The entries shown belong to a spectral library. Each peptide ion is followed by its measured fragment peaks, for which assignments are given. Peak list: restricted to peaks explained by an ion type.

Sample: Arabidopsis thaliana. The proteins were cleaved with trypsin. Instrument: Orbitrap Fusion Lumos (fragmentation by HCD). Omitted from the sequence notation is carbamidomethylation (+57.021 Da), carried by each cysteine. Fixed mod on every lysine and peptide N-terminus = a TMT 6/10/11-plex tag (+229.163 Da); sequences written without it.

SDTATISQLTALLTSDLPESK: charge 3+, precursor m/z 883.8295
230.170 = 30 cleaved tag
376.277 = 61 y1
463.309 = 22 y2
689.405 = 100 y4
705.364 = 24 b5
802.490 = 17 y5
818.448 = 28 b6
917.517 = 15 y6
1004.549 = 19 y7
1033.539 = 18 b8
1105.594 = 29 y8
1146.625 = 14 b9
P(correct): 99%

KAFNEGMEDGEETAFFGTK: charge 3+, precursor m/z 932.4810
120.081 = 10 imm(F)
230.171 = 53 cleaved tag
376.277 = 37 y1
460.295 = 11 b4 2+
477.324 = 15 y2
524.815 = 30 b5 2+
534.346 = 74 y3
553.325 = 37 b6 2+
587.430 = 12 b1
618.847 = 29 b7 2+
681.415 = 64 y4
683.368 = 32 b8 2+
740.882 = 100 b9 2+
769.391 = 23 b10 2+
828.484 = 55 y5
833.913 = 62 b11 2+
898.435 = 63 b12 2+
899.521 = 38 y6
926.470 = 25 precursor-H2O 3+
939.953 = 42 b13-H2O 2+
948.960 = 38 b13 2+
975.474 = 21 b14-H2O 2+
984.477 = 21 b14 2+
1000.569 = 34 y7
1129.612 = 24 y8
1315.676 = 15 y10
P(correct): 99%

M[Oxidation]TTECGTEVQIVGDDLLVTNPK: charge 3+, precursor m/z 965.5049
228.134 = 8 internal VQ
230.170 = 18 cleaved tag
288.083 = 5 internal GDD
376.276 = 19 y1
387.151 = 6 internal VGDD
473.329 = 100 y2
579.301 = 4 b3
587.372 = 22 y3
644.348 = 4 b4-CH4SO
688.420 = 41 y4
708.344 = 22 b4
787.488 = 28 y5
804.377 = 4 b5-CH4SO
868.376 = 12 b5
900.572 = 15 y6
925.397 = 9 b6
1008.433 = 6 b7-H2O
1026.442 = 11 b7
1091.488 = 14 b8-CH4SO
1155.487 = 42 b8
1190.558 = 10 b9-CH4SO
1254.554 = 16 b9
1300.732 = 9 y10
1318.615 = 11 b10-CH4SO
1382.616 = 16 b10
1431.701 = 6 b11-CH4SO
1495.694 = 6 b11
P(correct): 99%